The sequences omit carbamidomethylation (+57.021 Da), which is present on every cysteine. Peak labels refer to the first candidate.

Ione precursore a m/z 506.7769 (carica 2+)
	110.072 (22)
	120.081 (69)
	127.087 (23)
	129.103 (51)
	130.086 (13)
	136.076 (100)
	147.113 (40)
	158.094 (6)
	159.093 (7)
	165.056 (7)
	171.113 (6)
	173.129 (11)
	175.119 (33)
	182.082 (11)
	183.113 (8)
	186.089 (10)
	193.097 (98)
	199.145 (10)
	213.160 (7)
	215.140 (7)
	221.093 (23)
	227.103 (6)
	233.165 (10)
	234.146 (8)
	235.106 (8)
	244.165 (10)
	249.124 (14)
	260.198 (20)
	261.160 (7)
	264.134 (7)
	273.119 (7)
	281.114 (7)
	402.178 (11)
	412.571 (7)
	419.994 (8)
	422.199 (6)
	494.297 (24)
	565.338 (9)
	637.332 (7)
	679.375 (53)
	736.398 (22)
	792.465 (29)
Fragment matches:
147.11 → y1
260.20 → y2
494.30 → y4
565.34 → y5
679.38 → y6
792.47 → y7
221.09 → b2
129.10 → y1-H2O
130.09 → y1-NH3
193.10 → a2
158.09 → internal NA-CO
186.09 → internal NA
233.17 → internal FI-CO
235.11 → internal SF
261.16 → internal FI
273.12 → internal NAS
120.08 → immonium F
136.08 → immonium Y
Possible sequences:
1. GYINASFIK (confidence 99%)
Modifications: none
Chemical formula: C48H73N11O13
Calculated monoisotopic mass: 1011.5389 Da
Mass error: +0.3 ppm
Bonds covered: 6 of 8
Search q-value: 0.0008
Protein: protein-tyrosine-phosphatase (A0A3Q7HS82)
Location: 111-119
Protein's organism: Solanum lycopersicum
Stretches of unproven order: G1-Y2, S6-F7

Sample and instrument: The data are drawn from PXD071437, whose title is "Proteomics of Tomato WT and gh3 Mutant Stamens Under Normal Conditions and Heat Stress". The sample comes from Solanum lycopersicum. Sample details: strain: Micro-Tom; material: stamens from 10 mm floral buds. Digestion of the proteins employed trypsin. The instrument in this experiment was Q Exactive.